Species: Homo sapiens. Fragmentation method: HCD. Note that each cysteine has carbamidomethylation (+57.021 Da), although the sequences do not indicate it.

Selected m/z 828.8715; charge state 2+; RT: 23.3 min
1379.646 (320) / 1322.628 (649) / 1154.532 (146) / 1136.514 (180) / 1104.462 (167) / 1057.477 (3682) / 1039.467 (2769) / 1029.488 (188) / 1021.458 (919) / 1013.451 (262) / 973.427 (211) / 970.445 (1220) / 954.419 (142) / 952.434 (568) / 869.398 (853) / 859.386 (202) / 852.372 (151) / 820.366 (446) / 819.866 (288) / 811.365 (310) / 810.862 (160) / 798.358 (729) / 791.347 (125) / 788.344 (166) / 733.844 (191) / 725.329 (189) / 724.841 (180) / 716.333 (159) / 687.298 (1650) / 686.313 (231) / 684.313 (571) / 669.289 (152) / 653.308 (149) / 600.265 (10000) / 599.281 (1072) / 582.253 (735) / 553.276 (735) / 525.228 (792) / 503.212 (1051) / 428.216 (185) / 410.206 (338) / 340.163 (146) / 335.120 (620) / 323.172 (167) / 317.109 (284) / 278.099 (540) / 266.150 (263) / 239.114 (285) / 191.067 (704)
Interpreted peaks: 191.07 (y2 +N(+0.98)G), 278.10 (y3 +S), 335.12 (y4 +G), 503.21 (y6 +PA), 600.27 (y7 +P), 687.30 (y8 +S), 788.34 (y9 +T), 859.39 (y10 +A), 973.43 (y11 +N), 1104.46 (y12 +M), 239.11 (b2 +TH), 340.16 (b3 +T), 553.28 (b5 +NV), 684.31 (b6 +M), 798.36 (b7 +N), 869.40 (b8 +A), 970.45 (b9 +T), 1057.48 (b10 +S), 1154.53 (b11 +P), 1322.63 (b13 +PA), 1379.65 (b14 +G), 733.84 (b15^2 +S), 791.35 (b16^2 +N(+0.98)), 317.11 (y4-H2O), 582.25 (y7-H2O), 669.29 (y8-H2O), 852.37 (b8-NH3), 952.43 (b9-H2O), 1039.47 (b10-H2O), 1136.51 (b11-H2O), 653.31 (b13-NH3^2), 724.84 (b15-H2O^2), 725.33 (b15-NH3^2), 1029.49 (a10), 819.87 (prec-H2O^2), 820.37 (prec-NH3^2), 266.15 (internal PPA), 323.17 (internal PPAG), 410.21 (internal PPAGS)
Best hit: THTNVMNATSPPAGSN(+0.98)G (confidence 99%)
Modifications: deamidation on N16; Precursor error: +4.5 ppm; Intensity explained: 88%; Cleavages seen: 13 of 16; Protein match: WD repeat-containing protein 20 (WDR20, Q8TBZ3); Protein positions: 399-415; Observed mass: 1655.728 Da; Residues the ladder does not order: T1-H2, N4-V5, P12-A13